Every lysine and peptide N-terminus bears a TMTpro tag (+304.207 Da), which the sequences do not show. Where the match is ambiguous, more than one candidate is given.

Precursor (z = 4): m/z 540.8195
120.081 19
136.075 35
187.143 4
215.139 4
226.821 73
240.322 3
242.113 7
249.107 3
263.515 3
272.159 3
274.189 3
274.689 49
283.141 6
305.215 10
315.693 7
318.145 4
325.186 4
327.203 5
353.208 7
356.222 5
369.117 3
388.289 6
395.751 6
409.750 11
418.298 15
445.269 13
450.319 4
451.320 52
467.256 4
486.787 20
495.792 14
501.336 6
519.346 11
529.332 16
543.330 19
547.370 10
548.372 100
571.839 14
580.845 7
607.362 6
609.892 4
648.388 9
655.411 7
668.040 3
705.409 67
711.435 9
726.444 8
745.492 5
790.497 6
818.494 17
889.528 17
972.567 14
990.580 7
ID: LTEGIATLGAAFYPK, high, 99%
Order not shown by the fragments: L8-F12
Labelled peaks: 120.081 -> Imm-F; 136.075 -> Imm-Y; 187.143 -> internal TL-CO; 215.139 -> internal TL; 272.159 -> internal TLG; 274.689 -> y2++; 305.215 -> intact tag; 356.222 -> y3++; 418.298 -> b1; 451.320 -> y1; 501.336 -> b2-H2O; 519.346 -> b2; 548.372 -> y2; 648.388 -> b3; 705.409 -> b4; 711.435 -> y3; 790.497 -> a5; 818.494 -> b5; 889.528 -> b6; 972.567 -> b7-H2O; 990.580 -> b7

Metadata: Proteins were cut into peptides with trypsin. What were the spectra measured on? Orbitrap Fusion Lumos.